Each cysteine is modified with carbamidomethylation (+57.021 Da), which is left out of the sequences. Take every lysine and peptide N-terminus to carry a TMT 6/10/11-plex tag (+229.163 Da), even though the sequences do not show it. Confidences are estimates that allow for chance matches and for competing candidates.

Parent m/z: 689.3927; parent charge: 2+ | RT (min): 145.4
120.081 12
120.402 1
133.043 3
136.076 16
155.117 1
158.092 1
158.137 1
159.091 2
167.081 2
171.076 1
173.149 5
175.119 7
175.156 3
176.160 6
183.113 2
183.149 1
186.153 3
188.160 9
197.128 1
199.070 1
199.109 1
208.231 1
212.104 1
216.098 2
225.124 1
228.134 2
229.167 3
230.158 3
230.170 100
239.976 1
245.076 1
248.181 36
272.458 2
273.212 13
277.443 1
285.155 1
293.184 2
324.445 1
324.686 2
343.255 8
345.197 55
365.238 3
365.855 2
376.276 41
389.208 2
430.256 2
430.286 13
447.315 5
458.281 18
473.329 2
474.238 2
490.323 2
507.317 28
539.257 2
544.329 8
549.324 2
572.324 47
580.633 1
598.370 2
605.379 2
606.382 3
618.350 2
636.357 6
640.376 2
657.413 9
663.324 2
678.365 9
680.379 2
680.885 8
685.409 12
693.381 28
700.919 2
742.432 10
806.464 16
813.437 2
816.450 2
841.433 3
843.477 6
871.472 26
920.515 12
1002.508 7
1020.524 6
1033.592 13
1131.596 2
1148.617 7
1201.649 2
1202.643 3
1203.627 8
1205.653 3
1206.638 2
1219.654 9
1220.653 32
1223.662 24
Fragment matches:
- y1+ +K, 376.276
- y2+ +M, 507.317
- y3+ +E, 636.357
- y4+ +G, 693.381
- y5+ +L, 806.464
- y6+ +N, 920.515
- y7+ +L, 1033.592
- b1+ +D, 345.197
- b2+ +L, 458.281
- b3+ +N, 572.324
- b4+ +L, 685.409
- b5+ +G, 742.432
- b6+ +E, 871.472
- b7+ +M, 1002.508
- y3-H2O+, 618.350
- a2+, 430.286
- a3+, 544.329
- a4+, 657.413
- a6+, 843.477
- parent-NH3++, 680.885
- int(LN), 228.134
- int(NLG), 285.155
- cleaved tag, 230.170
Match: DLNLGEMK (99%)
Mods: only the fixed ones
Calculated mass: 1376.7739 Da
Mass error: -2.2 ppm
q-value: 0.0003
Protein: Programmed cell death protein 4 (PDCD4, Q53EL6)
Organism: Homo sapiens

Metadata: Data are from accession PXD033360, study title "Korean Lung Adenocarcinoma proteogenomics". The sample originates from Homo sapiens. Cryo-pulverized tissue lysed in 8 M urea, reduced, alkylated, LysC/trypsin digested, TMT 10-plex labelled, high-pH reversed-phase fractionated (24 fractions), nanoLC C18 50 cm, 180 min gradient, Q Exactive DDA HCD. The sample: material: lung tissue; clinical group: never-smoker lung adenocarcinoma without EGFR or ALK alteration; extract: tryptic peptides, high-pH reversed-phase fraction, global proteome; fraction: 18. Protease for the digest: trypsin. Run on Q Exactive, fragmented with HCD.